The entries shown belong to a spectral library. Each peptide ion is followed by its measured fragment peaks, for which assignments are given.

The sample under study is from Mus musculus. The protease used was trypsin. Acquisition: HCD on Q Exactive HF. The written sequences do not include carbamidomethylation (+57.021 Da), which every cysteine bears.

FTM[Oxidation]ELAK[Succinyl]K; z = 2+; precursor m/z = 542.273
110.072 20
120.081 100 immonium F
129.102 25 y(1)-H2O
130.086 14 y(1)-NH3
136.076 12
143.117 5
147.113 22 y(1)
156.076 5
157.097 4
159.092 5
175.118 11
176.107 35
184.096 46
185.093 6
186.090 6
201.122 5
214.053 6
217.047 21
221.128 43 a(2)
231.113 6 b(2)-H2O
249.090 10 int TM[Oxidation]
249.123 14 b(2)
277.086 6 int M[Oxidation]E
300.155 8 int AK[Succinyl]
322.163 9
370.687 20
375.223 18 y(2)
378.136 5
386.219 8
390.165 6
431.237 8
446.261 18 y(3)
468.739 5 y(7)²⁺
546.261 4
559.342 12 y(4)
643.315 23
688.391 12 y(5)
740.367 12
771.427 11 y(6)-CH4SO
835.423 15 y(6)
Probability correct: 99%

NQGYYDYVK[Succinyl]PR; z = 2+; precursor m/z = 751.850
110.072 11
115.050 18
129.102 13
132.077 88
136.076 54 immonium Y
175.119 17 y(1)
181.061 6
184.072 10
184.097 23
186.088 6 int QG
198.087 5
209.056 25
215.114 5 a(2)
226.082 67 b(2)-NH3
243.109 100 b(2)
255.143 8 y(2)-NH3
265.093 13
266.077 11
272.171 66 y(2)
279.098 5 int YD
283.103 27 b(3)-NH3
300.130 51 b(3)
400.160 10
400.265 8
401.145 13
418.169 7
429.139 7
435.199 9
500.283 33 y(3)
599.350 21 y(4)
662.398 12
762.415 43 y(5)
777.426 7
877.442 34 y(6)
940.485 13
1040.503 43 y(7)
1103.543 5
1160.573 13
1203.565 15 y(8)
1260.589 37 y(9)
Probability correct: 99%

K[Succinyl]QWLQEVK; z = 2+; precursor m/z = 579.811
101.071 3 immonium Q
110.071 26
120.081 4
129.102 18 y(1)-H2O
130.086 13 y(1)-NH3
133.043 3
147.112 18 y(1)
183.112 5
184.097 38
185.164 8
201.123 5 a(1)
213.159 3
216.469 20
239.094 3
242.150 3
246.144 25
246.180 9 y(2)
248.160 5
258.108 5
301.100 3
301.140 100
339.165 4 b(2)-H2O
340.149 3 b(2)-NH3
355.069 5
357.067 6
357.174 16 b(2)
375.224 3 y(3)
428.228 4 int QWL
454.576 3
486.251 4 y(4)-NH3
490.272 3
503.281 5 y(4)
543.248 4 b(3)
546.635 3
546.811 8
615.344 3
616.369 7 y(5)
802.443 15 y(6)
913.480 3 y(7)-NH3
946.517 6
Probability correct: 99%